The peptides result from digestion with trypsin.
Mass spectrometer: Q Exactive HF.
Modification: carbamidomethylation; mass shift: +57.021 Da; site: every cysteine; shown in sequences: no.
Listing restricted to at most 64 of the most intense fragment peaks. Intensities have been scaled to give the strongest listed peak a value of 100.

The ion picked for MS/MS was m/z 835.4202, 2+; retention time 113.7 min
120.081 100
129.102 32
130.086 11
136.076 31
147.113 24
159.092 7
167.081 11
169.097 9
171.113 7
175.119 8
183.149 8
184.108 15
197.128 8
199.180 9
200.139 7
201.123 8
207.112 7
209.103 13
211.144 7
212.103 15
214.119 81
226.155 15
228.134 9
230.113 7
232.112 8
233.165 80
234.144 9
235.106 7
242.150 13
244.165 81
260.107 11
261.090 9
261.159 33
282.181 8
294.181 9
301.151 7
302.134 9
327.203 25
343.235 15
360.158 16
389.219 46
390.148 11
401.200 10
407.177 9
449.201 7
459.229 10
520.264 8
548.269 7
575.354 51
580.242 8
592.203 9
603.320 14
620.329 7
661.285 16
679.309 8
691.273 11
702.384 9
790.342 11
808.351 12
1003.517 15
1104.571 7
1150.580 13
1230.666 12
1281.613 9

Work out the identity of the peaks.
{"147.113": "y1 +K", "244.165": "y2 +P", "343.235": "y3 +V", "603.320": "y5 +ME", "702.384": "y6 +V", "1003.517": "y9 +SDV", "1150.580": "y10 +F", "1281.613": "y11 +M", "261.159": "b2 +FI", "389.219": "b3 +Q", "520.264": "b4 +M", "129.102": "y1-H2O", "130.086": "y1-NH3", "226.155": "y2-H2O", "233.165": "a2", "197.128": "int(VP)", "207.112": "int(FS-CO)", "232.112": "int(QM-CO)", "235.106": "int(FS)", "242.150": "int(IQ)", "260.107": "int(QM)", "261.090": "int(ME)", "302.134": "int(SDV)", "360.158": "int(VME)", "401.200": "int(SDVV)", "407.177": "int(QMF)", "449.201": "int(FSDV)", "459.229": "int(VVME)", "120.081": "immonium F"}

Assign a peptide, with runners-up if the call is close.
{"FIQMFSDVVMEVPK": "99%"}

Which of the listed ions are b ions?
b2, b3 and b4.